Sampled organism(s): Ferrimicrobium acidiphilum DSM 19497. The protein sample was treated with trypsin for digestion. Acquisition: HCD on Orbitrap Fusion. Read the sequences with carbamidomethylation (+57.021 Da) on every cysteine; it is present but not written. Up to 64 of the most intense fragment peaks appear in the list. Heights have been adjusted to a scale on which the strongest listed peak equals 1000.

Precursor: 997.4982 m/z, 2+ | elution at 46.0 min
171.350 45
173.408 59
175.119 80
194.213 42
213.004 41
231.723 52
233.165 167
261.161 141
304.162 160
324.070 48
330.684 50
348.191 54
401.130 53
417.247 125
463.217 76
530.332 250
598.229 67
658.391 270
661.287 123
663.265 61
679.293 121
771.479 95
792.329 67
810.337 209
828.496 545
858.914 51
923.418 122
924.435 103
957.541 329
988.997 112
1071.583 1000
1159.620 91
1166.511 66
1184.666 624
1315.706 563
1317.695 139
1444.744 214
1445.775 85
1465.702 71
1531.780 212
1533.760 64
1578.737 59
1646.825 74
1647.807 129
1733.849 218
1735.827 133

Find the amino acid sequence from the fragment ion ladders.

Converting the precursor at m/z 997.4982 (2+) to neutral mass gives 1992.982 Da.

The y ions, taken from the C-terminus, build up from water plus a proton (19.018):
y1 175.119: +156.101 = R
y2 304.162: +129.043 = E
y3 417.247: +113.085 = L/I
y4 530.332: +113.085 = L/I
y5 658.391: +128.059 = Q
y6 771.479: +113.088 = L/I
y7 828.496: +57.017 = G
y8 957.541: +129.045 = E
y9 1071.583: +114.042 = N
y10 1184.666: +113.083 = L/I
y11 1315.706: +131.040 = M
y12 1444.744: +129.038 = E
y13 1531.780: +87.036 = S
y14 1646.825: +115.045 = D
y15 1733.849: +87.024 = S
Last y ion to MH+: 260.14 = a gap that may be F + L/I (this step gives no order)

b series (read from the N-terminus; start 1.007, a proton):
b2 261.161: +260.154 = a gap that may be F + L/I (this step gives no order)
b3 348.191: +87.030 = S
b4 463.217: +115.026 = D
b6 679.293: +216.076 = a gap that may be D + T, or E + S (this step gives no order)
b7 810.337: +131.044 = M
b8 923.418: +113.081 = L/I
b10 1166.511: +243.093 = a gap that may be D + Q, or E + N, or G + W (this step gives no order)

These singly charged ions give only part of the sequence: <260.154>SDSEMLNEGLQLLER. L = Leu or Ile.

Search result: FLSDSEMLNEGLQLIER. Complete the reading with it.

FL accounts for the 260.154 gap (calc. 260.152).
Calculated mass 1992.983 Da; observed 1992.982 Da.

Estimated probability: 99%
Matched peaks: 175.119 [y1] | 304.162 [y2] | 417.247 [y3] | 530.332 [y4] | 658.391 [y5] | 771.479 [y6] | 828.496 [y7] | 957.541 [y8] | 1071.583 [y9] | 1184.666 [y10] | 1315.706 [y11] | 1444.744 [y12] | 1531.780 [y13] | 1646.825 [y14] | 1733.849 [y15] | 261.161 [b2] | 348.191 [b3] | 463.217 [b4] | 679.293 [b6] | 810.337 [b7] | 923.418 [b8] | 1166.511 [b10] | 858.914 [y15-NH3^2+] | 661.287 [b6-H2O] | 792.329 [b7-H2O] | 233.165 [a2] | 988.997 [precursor-NH3^2+]